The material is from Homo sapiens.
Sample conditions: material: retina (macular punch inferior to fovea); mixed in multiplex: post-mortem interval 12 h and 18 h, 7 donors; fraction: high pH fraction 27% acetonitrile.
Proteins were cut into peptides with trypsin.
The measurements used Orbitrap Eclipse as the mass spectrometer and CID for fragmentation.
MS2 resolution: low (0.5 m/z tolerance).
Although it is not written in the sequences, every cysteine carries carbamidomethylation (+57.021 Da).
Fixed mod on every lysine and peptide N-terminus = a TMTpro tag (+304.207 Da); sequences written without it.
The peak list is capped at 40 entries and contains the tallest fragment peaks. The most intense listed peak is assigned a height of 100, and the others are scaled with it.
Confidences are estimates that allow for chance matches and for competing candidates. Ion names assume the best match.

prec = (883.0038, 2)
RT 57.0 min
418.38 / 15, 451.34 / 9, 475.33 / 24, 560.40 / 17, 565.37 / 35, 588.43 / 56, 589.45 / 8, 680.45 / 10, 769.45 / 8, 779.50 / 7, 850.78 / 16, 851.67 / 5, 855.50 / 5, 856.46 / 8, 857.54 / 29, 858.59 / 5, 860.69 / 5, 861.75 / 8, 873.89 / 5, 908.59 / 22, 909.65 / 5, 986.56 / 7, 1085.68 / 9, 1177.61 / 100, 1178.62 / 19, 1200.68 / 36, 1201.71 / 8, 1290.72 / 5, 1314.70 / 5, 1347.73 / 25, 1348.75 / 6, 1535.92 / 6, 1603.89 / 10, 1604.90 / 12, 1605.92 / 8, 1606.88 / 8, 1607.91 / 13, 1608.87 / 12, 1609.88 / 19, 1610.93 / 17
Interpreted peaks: 451.34 [y1] | 565.37 [y2] | 680.45 [y3] | 779.50 [y4] | 908.59 [y5] | 1177.61 [y8] | 1290.72 [y9] | 1347.73 [y10] | 418.38 [b1] | 475.33 [b2] | 588.43 [b3] | 857.54 [b6] | 986.56 [b7] | 1085.68 [b8] | 1200.68 [b9] | 1314.70 [b10] | 560.40 [a3] | 873.89 [precursor-H2O++] | 858.59 [b6 13C] | 909.65 [y5 13C] | 1178.62 [y8 13C] | 1201.71 [b9 13C] | 1348.75 [y10 13C]
Ranked matches: {"LGLPGDEVDNK": 0.99}
Modifications: only the fixed ones; Elemental formula: C65[13C]14H131N15[15N]4O25; Monoisotopic mass: 1763.9915 Da; Matched intensity: 73%; Bonds covered: 8 of 10; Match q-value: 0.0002; From protein: DNA-dependent protein kinase catalytic subunit (PRKDC, P78527); Organism: Homo sapiens; Measured neutral mass: 1763.993 Da; Order taken from the database: P4-D6